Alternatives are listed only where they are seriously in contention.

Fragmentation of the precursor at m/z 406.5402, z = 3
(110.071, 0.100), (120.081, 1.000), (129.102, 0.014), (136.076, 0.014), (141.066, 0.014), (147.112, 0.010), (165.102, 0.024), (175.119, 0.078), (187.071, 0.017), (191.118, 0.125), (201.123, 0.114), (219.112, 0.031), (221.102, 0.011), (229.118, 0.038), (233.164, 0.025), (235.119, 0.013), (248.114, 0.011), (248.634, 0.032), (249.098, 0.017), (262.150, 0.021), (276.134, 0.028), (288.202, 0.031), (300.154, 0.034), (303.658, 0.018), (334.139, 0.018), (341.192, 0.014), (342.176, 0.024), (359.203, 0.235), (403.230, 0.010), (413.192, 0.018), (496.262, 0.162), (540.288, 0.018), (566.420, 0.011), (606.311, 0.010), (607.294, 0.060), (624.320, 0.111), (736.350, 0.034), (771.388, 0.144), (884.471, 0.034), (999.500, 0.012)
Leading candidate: FADLFQHPSR
Confidence: 0.99
Formula: C56H80N16O15; Error: -0.1 ppm; Intensity explained: 91%; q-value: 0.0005
Marked peaks: 175.119 is y(1), 262.150 is y(2), 359.203 is y(3), 496.262 is y(4), 248.634 is y(4)++, 624.320 is y(5), 771.388 is y(6), 884.471 is y(7), 999.500 is y(8), 219.112 is b(2), 334.139 is b(3), 341.192 is y(3)-H2O, 342.176 is y(3)-NH3, 606.311 is y(5)-H2O, 607.294 is y(5)-NH3, 303.658 is y(5)-H2O++, 191.118 is a(2), 187.071 is int(AD), 201.123 is int(DL-CO), 229.118 is int(DL), 235.119 is int(HP), 276.134 is int(FQ), 300.154 is int(ADL), 413.192 is int(FQH), 110.071 is Imm-H, 120.081 is Imm-F

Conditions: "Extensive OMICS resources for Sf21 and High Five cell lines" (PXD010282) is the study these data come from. The study covers Spodoptera frugiperda and Trichoplusia ni. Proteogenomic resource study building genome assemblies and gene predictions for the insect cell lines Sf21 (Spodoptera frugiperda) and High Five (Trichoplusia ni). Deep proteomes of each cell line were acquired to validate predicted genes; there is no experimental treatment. Sample details: strain: Sf21; material: cells; extract: tryptic peptides, high pH reversed-phase prefractionated; method: MaxQuant Andromeda peak list, HCD FTMS. The proteins were cleaved with trypsin. Fragments with a clear isotope pattern were recalculated as singly charged ions.